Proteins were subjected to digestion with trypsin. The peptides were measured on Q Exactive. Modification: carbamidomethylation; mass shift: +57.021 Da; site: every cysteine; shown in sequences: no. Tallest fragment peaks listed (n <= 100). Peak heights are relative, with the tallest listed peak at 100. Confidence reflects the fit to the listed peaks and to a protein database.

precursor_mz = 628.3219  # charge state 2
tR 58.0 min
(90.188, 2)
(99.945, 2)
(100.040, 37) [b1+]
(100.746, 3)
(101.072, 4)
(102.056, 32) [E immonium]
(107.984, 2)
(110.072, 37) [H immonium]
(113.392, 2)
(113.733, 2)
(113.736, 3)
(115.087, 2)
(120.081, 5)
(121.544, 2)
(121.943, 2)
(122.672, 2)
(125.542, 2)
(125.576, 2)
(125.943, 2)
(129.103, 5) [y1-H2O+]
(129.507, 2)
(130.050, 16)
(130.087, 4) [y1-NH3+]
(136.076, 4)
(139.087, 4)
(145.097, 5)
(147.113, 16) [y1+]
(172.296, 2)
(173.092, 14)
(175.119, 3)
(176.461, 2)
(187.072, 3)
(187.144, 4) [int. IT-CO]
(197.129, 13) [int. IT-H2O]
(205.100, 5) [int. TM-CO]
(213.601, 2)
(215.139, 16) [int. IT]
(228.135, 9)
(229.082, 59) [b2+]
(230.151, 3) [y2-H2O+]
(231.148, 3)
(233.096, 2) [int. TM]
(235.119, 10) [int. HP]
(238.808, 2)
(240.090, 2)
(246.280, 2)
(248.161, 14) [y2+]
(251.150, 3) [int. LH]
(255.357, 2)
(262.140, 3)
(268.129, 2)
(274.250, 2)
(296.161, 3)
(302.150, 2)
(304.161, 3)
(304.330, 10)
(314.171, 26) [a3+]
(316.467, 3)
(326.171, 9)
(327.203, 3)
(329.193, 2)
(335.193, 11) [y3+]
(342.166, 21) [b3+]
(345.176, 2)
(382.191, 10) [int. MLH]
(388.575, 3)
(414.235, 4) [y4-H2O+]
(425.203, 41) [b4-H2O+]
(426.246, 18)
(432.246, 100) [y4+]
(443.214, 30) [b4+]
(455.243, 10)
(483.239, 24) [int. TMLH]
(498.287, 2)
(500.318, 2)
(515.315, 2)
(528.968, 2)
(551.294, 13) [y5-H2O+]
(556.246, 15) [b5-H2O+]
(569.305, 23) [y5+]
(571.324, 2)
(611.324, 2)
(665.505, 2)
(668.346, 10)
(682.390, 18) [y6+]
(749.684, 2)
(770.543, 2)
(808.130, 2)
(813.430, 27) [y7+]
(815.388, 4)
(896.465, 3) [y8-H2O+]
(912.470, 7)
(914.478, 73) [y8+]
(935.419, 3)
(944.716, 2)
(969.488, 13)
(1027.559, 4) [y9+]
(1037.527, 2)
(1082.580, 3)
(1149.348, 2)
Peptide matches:
1) [+42.0106]-GEITMLHPSTK (secure)
Modifications: acetylation on the N-terminus | Molecular formula: C54H90N14O18S | Theoretical neutral mass: 1254.6278 Da | Error: +1.1 ppm | Intensity explained: 73% | Backbone bonds with an ion: 10 of 10 | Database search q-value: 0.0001 | Neutral mass: 1254.629 Da | Order not shown by the fragments: none